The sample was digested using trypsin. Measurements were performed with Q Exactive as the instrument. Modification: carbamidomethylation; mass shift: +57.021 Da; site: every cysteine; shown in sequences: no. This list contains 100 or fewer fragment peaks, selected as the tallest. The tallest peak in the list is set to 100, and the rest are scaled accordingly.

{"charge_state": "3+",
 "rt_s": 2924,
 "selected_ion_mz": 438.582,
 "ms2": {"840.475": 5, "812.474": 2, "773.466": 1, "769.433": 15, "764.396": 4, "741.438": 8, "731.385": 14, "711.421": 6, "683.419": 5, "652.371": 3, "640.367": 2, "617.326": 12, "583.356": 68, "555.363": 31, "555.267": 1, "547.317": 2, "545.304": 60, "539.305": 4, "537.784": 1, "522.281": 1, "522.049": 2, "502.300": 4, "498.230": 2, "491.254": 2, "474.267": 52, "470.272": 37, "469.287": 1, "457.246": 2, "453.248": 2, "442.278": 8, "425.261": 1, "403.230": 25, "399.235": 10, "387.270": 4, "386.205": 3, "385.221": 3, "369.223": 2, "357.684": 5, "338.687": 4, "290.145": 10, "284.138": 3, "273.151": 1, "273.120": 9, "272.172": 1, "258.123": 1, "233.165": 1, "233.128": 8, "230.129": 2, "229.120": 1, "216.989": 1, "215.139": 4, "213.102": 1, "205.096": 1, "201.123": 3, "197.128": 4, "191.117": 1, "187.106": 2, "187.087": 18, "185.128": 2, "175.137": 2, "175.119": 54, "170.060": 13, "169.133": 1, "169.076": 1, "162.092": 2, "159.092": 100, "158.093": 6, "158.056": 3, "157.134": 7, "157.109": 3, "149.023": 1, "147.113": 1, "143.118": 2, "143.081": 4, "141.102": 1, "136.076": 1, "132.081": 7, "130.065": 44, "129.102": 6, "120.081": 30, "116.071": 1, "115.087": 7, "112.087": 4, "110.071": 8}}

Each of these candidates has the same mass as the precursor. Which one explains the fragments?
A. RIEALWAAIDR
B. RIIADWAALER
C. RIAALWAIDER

Candidate A: RIEALWAAIDR. Matched ions (b and y): 12 for A, 1 for B and 2 for C.

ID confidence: almost certain, 99%
Explained peaks: 175.119 [y1], 290.145 [y2], 403.230 [y3], 474.267 [y4], 545.304 [y5], 731.385 [y6], 399.235 [b3], 470.272 [b4], 583.356 [b5], 769.433 [b6], 385.221 [b6(2+)], 840.475 [b7], 157.109 [y1-H2O], 158.093 [y1-NH3], 273.120 [y2-NH3], 386.205 [y3-NH3], 457.246 [y4-NH3], 357.684 [y6-NH3(2+)], 191.117 [b3-H2O(2+)], 453.248 [b4-NH3], 442.278 [a4], 555.363 [a5], 741.438 [a6], 812.474 [a7], 115.087 [int AA-CO], 143.081 [int AA], 157.134 [int AL-CO], 185.128 [int AL], 201.123 [int ID-CO], 229.120 [int ID], 230.129 [int WA-CO], 258.123 [int WA], 112.087 [immonium R-NH3], 159.092 [immonium W]